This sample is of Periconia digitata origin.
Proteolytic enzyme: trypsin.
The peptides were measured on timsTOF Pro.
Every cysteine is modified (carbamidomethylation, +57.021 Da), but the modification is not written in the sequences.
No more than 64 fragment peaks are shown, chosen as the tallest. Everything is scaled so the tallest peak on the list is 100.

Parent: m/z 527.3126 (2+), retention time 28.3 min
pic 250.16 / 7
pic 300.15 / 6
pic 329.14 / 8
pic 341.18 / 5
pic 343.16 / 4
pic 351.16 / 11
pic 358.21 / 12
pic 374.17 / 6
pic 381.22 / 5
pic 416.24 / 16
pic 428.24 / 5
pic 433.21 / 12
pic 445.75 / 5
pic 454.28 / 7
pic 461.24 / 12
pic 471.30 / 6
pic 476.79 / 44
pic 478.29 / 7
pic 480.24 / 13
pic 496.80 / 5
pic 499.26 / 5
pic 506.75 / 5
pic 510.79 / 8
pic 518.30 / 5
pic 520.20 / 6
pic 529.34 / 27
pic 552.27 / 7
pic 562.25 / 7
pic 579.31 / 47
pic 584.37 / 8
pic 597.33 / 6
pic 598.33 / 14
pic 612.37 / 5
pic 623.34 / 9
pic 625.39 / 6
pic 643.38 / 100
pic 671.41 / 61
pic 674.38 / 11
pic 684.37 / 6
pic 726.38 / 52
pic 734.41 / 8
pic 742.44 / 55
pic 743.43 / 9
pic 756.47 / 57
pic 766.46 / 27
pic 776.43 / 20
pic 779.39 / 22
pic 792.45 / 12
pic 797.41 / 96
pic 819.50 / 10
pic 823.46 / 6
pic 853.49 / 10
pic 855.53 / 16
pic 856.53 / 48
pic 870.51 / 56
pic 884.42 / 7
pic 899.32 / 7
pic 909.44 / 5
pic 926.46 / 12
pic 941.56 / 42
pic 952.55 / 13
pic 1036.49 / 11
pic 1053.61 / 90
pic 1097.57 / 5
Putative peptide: TPLASLINPK
Conf.: secure, 99%
Competing matches: none close
Modified residues: none
Formula: C48H84N12O14
Monoisotopic mass: 1052.6230 Da
Mass error: -11.7 ppm
Cleavages seen: 7 of 9
Protein: FAD/NAD(P)-binding domain-containing protein (PDIGIT_LOCUS9932, A0A9W4UII8)
Residues: 83-92
Measured neutral mass: 1052.611 Da
Fragment annotation:
y3-NH3: 341.18
y3: 358.21
y4: 471.30
y9^2: 476.79
y5: 584.37
y6: 671.41
y7: 742.44
y8: 855.53